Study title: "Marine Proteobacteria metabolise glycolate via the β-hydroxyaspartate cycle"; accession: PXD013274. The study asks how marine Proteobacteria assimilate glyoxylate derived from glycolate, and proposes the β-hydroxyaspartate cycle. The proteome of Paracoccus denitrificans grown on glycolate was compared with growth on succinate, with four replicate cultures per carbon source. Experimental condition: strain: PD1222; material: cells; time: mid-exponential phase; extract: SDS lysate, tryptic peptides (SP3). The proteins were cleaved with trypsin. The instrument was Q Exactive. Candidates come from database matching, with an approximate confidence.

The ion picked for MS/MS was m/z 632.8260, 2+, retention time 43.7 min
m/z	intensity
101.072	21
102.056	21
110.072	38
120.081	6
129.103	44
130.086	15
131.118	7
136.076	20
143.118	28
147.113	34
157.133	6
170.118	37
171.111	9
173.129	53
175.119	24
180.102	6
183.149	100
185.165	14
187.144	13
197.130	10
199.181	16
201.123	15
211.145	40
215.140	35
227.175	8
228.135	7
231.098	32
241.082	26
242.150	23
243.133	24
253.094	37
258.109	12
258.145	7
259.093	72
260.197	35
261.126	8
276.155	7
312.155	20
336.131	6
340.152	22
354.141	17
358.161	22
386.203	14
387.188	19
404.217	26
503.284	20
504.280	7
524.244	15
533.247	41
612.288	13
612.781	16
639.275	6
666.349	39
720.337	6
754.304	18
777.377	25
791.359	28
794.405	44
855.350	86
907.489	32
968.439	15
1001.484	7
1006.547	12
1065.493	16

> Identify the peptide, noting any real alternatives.
1. EEVIQYVQEK, very strong

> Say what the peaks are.
101.072 immonium Q, 102.056 a1, 129.103 y1-H2O, 130.086 y1-NH3, 136.076 immonium Y, 147.113 y1, 231.098 a2, 241.082 b2-H2O, 258.145 y2-H2O, 259.093 b2, 276.155 y2, 340.152 b3-H2O, 358.161 b3, 386.203 y3-H2O, 387.188 y3-NH3, 404.217 y3, 503.284 y4, 504.280 internal VIQY, 666.349 y5, 777.377 y6-NH3, 794.405 y6, 907.489 y7, 1006.547 y8
Apparently also in the isolation window: SLPITDTDM[+15.9949]TR, 2+, precursor 633.30. Ions: 175.119 y1, 201.123 b2, 639.275 y5, 754.304 y6, 855.350 y7, 968.439 y8, 1065.493 y9